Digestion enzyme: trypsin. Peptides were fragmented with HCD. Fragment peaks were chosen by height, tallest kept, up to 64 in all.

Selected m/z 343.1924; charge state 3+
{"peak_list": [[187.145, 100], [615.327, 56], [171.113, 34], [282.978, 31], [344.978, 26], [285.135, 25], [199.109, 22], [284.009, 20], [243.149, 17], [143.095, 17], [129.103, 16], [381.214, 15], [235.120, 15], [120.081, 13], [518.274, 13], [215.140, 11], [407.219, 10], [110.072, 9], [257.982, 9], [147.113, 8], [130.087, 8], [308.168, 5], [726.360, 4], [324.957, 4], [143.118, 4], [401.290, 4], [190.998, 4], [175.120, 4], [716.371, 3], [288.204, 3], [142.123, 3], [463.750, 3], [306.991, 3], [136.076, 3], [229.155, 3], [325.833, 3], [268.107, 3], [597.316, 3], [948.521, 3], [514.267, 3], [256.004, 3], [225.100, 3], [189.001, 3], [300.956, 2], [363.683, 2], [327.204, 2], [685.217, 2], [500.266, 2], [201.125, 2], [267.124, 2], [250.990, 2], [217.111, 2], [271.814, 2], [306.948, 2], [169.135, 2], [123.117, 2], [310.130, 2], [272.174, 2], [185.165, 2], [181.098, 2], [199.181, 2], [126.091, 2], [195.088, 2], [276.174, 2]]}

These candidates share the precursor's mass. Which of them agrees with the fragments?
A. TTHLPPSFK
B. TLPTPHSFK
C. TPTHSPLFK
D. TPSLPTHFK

Choice B, TLPTPHSFK. Per candidate, the matched b and y ions number 3 for A, 8 for B, 3 for C and 4 for D.

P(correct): 99%
Ion assignments: 110.07 -> Imm-H, 120.08 -> Imm-F, 129.10 -> y1-18, 130.09 -> y1-17, 147.11 -> y1, 171.11 -> int PT-28, 181.10 -> int PT-18, 187.15 -> a2, 199.11 -> int PT, 215.14 -> b2, 225.10 -> int HS, 235.12 -> int PH, 271.81 -> y7^3, 276.17 -> y2-18, 308.17 -> y5^2, 381.21 -> y3, 407.22 -> y7^2, 500.27 -> y4-18, 518.27 -> y4, 597.32 -> y5-18, 615.33 -> y5, 716.37 -> y6